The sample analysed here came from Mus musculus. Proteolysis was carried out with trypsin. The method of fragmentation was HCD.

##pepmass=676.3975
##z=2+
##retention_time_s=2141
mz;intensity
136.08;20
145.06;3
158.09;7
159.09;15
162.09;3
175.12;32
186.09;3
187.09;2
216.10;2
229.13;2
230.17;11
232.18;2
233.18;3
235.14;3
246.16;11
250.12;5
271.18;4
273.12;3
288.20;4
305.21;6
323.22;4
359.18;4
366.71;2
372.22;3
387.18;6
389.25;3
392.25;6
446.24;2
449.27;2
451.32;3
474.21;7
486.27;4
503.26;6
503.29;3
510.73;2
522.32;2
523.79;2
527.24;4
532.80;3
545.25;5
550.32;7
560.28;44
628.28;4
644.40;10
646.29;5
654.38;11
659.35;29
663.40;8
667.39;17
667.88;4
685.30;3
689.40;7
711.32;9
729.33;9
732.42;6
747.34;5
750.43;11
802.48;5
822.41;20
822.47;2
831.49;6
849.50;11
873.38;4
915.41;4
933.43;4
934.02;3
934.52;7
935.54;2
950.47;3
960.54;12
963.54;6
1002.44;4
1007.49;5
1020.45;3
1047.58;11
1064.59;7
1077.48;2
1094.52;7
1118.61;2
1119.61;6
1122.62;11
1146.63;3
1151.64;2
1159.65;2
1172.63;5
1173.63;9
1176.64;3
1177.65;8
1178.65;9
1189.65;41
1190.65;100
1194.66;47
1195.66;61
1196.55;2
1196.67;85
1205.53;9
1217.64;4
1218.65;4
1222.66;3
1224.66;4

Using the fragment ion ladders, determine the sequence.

The precursor m/z of 676.3975 at charge 2+ translates to a neutral mass of 1350.780 Da.

From the C-terminus, the y series, with water plus one proton (19.018) as its origin:
y1 175.12: +156.10 = R
y2 288.20: +113.08 = L/I
y3 389.25: +101.05 = T
y4 503.29: +114.04 = N
y6 689.40: +186.11 = possibly S + V (order not shown)
y7 802.48: +113.08 = L/I
y9 960.54: +158.06 = possibly A + S, or G + T (order not shown)
MH+ - last y ion: 391.25 = S with the terminal +304.21

Here is the b series, read from the N-terminus and starting from a proton (1.007):
b1 392.25: +391.24 = S with the terminal +304.21
b2 449.27: +57.02 = G
b3 550.32: +101.05 = T
b4 663.40: +113.08 = L/I
b5 750.43: +87.03 = S
b6 849.50: +99.07 = V
b7 963.54: +114.04 = N
b8 1064.59: +101.05 = T
Remaining mass between the last b ion and MH+ - H2O: 269.19 = possibly L/I + R (order not shown)

Peptide matched to the spectrum: (+304.21)-SGTISVNTLR, computed mass 1350.779 Da. Note that the steps do not separate L from I.

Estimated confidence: 99%
Assignments: [(158.09, "y1-NH3"), (175.12, "y1"), (271.18, "y2-NH3"), (288.20, "y2"), (305.21, "cleaved tag"), (372.22, "y3-NH3"), (389.25, "y3"), (392.25, "b1"), (449.27, "b2"), (486.27, "y4-NH3"), (503.29, "y4"), (522.32, "a3"), (550.32, "b3"), (663.40, "b4"), (667.39, "parent-H2O++"), (667.88, "parent-NH3++"), (689.40, "y6"), (732.42, "b5-H2O"), (750.43, "b5"), (802.48, "y7"), (831.49, "b6-H2O"), (849.50, "b6"), (960.54, "y9"), (963.54, "b7"), (1047.58, "b8-NH3"), (1064.59, "b8"), (1159.65, "b9-H2O")]